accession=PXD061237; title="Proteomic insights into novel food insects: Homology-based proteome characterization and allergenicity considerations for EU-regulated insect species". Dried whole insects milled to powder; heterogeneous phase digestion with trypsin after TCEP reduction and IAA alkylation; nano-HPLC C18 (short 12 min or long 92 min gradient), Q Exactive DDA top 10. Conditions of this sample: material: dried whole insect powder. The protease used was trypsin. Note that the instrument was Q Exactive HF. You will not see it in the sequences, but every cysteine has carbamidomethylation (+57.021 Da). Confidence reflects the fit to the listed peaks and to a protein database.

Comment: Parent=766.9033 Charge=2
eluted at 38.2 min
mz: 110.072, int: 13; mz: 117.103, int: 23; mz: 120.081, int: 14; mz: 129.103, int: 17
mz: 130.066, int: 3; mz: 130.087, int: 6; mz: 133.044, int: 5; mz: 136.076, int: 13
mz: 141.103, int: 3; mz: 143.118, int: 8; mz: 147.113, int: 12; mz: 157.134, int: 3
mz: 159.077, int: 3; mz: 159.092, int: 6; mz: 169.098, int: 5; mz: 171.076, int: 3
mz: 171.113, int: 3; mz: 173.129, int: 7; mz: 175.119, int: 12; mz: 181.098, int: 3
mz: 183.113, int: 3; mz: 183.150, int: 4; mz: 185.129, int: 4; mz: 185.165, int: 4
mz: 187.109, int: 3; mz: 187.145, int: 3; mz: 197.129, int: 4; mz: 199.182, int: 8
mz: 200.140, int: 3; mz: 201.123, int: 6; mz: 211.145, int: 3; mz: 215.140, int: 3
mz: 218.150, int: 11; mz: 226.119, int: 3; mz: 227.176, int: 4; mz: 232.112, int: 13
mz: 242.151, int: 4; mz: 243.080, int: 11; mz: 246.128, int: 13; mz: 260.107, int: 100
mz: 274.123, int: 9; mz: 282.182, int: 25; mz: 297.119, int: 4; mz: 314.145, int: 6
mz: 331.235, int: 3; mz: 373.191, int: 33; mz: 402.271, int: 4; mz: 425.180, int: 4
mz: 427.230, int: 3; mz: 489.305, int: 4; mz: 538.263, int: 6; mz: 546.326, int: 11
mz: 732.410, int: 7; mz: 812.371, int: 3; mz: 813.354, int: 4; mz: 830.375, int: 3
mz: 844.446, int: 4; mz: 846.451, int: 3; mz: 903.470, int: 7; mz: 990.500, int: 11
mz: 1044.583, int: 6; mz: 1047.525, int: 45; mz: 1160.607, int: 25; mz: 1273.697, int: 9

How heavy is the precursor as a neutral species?
Taking the proton mass 1.00728 off the m/z and then multiplying by 2 gives 1531.792 Da.

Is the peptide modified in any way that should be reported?
The answer is no.

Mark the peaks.
- y1, 147.113
- y2, 218.150
- y3, 331.235
- y4, 402.271
- y5, 489.305
- y6, 546.326
- y7, 732.410
- y8, 846.451
- y9, 903.470
- y10, 990.500
- y11, 1047.525
- y12, 1160.607
- y13, 1273.697
- b2, 260.107
- b3, 373.191
- y1-H2O, 129.103
- y1-NH3, 130.087
- y2-H2O, 200.140
- y2-NH3, 201.123
- a2, 232.112
- internal IG-CO, 143.118
- internal AI-CO, 157.134
- internal SA, 159.077
- internal IG, 171.113
- internal AI, 185.129
- internal II-CO, 199.182
- internal II, 227.176
- internal CI-CO, 246.128
- internal CI, 274.123
- immonium C(cam), 133.044
- immonium W, 159.092

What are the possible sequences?
VCIIGSGNWGSAIAK
Assignment confidence: near certain, 99%
Alternatives: nothing close

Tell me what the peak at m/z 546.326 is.
m/z 546.326: y6, the last 6 residues (GSAIAK), charge 1+.

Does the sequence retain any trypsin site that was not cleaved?
Zero missed sites.

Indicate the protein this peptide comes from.
Glycerol-3-phosphate dehydrogenase [NAD(+)] (Gpdh, O96558, Locusta migratoria), residues 7 to 21.

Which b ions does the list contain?
b2 and b3.